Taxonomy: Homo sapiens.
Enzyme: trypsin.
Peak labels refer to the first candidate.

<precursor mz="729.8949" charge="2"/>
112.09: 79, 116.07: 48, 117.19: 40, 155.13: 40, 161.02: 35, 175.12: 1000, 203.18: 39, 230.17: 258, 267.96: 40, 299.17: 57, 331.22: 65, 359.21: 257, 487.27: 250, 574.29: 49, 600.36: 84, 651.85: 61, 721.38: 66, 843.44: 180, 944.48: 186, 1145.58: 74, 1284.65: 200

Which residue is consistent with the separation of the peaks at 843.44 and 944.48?
Delta = 101.04; match: threonine (T) (residue mass 101.05).

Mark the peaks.
175.12 = y1, 331.22 = y2, 359.21 = b1, 487.27 = b2, 600.36 = b3, 843.44 = b5, 944.48 = b6, 1284.65 = b9, 721.38 = precursor-NH3++, 112.09 = imm. R-NH3, 230.17 = cleaved tag

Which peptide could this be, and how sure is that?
{"(tmt)-EQLENTPSRR": "99%"}

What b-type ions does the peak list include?
b1, b2, b3, b5, b6 and b9.

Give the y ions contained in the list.
y1 and y2.